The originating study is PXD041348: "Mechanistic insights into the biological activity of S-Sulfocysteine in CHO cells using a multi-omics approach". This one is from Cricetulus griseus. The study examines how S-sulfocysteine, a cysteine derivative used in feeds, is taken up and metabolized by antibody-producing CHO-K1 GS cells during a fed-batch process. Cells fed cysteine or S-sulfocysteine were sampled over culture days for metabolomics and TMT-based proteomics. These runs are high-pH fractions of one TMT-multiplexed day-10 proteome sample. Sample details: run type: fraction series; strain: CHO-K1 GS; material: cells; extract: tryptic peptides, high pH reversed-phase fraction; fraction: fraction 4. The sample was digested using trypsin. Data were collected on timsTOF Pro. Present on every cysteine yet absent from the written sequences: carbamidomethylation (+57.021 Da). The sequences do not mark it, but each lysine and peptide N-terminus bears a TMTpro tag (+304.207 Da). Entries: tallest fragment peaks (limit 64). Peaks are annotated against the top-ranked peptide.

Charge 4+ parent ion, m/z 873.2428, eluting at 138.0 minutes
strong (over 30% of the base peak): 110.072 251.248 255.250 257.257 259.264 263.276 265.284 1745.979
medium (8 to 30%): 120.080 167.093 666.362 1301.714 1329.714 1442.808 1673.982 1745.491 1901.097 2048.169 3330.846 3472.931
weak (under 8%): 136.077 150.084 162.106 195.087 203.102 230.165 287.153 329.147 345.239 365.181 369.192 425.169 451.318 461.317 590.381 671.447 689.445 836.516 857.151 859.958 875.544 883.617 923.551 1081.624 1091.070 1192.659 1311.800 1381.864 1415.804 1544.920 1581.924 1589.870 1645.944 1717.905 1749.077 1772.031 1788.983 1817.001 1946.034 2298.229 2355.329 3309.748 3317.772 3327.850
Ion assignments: 451.318 -> y1, 883.617 -> y2, 1381.864 -> y7, 1544.920 -> y8, 1673.982 -> y9, 1901.097 -> y11, 2048.169 -> y12, 2355.329 -> y15, 590.381 -> b3, 689.445 -> b4, 836.516 -> b5, 923.551 -> b6, 1192.659 -> b9, 1329.714 -> b10, 1442.808 -> b11, 1589.870 -> b12, 1717.905 -> b13, 1817.001 -> b14, 1946.034 -> b15, 671.447 -> b4-H2O, 1301.714 -> a10, 1745.491 -> precursor^2+, 329.147 -> internal-AQE, 110.072 -> immonium H, 120.080 -> immonium F, 136.077 -> immonium Y, 1745.979 -> precursor^2+ M+1
Peptide call: AITVFSPDGHLFQVEYAQEAVKK, probability 99%
Monoisotopic mass: 3488.9489 Da
Mass error: -2.0 ppm
Explained intensity: 38%
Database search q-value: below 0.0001